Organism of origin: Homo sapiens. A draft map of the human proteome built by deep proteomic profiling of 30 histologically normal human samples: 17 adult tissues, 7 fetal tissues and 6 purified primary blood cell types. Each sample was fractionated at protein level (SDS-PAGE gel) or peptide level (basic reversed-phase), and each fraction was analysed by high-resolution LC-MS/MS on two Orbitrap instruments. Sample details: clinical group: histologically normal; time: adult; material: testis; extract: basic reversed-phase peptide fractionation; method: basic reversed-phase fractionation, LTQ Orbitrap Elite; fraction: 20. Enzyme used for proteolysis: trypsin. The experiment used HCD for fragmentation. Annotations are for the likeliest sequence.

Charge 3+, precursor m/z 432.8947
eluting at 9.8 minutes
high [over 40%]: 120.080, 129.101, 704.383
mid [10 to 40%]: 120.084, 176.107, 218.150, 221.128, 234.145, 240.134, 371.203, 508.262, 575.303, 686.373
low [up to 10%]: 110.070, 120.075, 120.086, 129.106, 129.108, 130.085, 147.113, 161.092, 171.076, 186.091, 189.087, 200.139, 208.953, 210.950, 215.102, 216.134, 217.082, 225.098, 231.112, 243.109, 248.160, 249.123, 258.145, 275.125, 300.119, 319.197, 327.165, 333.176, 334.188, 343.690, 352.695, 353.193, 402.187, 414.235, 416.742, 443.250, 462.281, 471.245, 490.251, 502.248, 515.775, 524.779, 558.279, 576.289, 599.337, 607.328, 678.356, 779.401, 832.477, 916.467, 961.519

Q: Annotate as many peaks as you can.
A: y1 (147.113); y2 (234.145); y3 (371.203); y4 (508.262); y5 (607.328); y6 (704.383); y6^2 (352.695); y7 (832.477); y7^2 (416.742); y8 (961.519); y9^2 (524.779); y10^2 (575.303); b2 (249.123); y1-H2O (129.101); y1-NH3 (130.085); y2-H2O (216.134); y3-H2O (353.193); y4-H2O (490.251); y6-H2O (686.373); y6-H2O^2 (343.690); y9-H2O^2 (515.775); b2-H2O (231.112); a2 (221.128); TS-CO internal (161.092); TS-H2O internal (171.076); TS internal (189.087); SE internal (217.082); HS internal (225.098); EK-H2O internal (240.134); EK internal (258.145); HH internal (275.125); PVH internal (334.188); KPVH internal (462.281); PVHH internal (471.245); PVHHS internal (558.279); imm. H (110.070); imm. F (120.080)

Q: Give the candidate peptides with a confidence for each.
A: FTSEKPVHHSK
Probability correct: 99%
Runners-up: n/a

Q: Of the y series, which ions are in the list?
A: y1, y2, y3, y4, y5, y6, y7, y8, y9 and y10.